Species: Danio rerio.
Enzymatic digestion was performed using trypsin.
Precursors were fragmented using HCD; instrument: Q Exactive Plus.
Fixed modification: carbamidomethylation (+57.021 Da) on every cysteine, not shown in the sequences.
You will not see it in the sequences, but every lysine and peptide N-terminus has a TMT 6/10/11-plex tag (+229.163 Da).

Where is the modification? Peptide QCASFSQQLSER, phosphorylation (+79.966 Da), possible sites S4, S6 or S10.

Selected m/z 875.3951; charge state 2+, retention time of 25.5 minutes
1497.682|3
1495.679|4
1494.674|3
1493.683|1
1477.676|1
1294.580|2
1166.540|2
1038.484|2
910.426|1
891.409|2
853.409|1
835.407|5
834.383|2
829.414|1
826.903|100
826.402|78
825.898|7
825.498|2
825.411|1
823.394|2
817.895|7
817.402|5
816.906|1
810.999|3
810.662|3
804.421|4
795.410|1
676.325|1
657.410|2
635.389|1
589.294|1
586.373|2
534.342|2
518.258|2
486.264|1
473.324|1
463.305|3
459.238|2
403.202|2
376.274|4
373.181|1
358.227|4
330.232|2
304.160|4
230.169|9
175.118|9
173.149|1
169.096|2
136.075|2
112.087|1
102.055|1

Position of the modification: S10. Written out: QCASFSQQLS(+79.97)ER. Putting the modification on S10 matches b6 at 910.426, b7 at 1038.484 and b8 at 1166.540; putting it on S6 does not. With the modification on S10 there is a fit to b5 at 823.394, b7 at 1038.484 and b8 at 1166.540; with it on S4 there is not.

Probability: 0.99
Peak identities:
y1	175.118
y2	304.160
b1	358.227
b2	518.258
b3	589.294
b4	676.325
b5	823.394
b6	910.426
b7	1038.484
b8	1166.540
y3-98	373.181
y4-98	486.264
y7-98	829.414
y11-98	1294.580
b11-98	1477.676
a1	330.232
precursor-98^2	826.402
immonium E	102.055
immonium R-17	112.087
cleaved tag	230.169
precursor-98^2 13C	826.903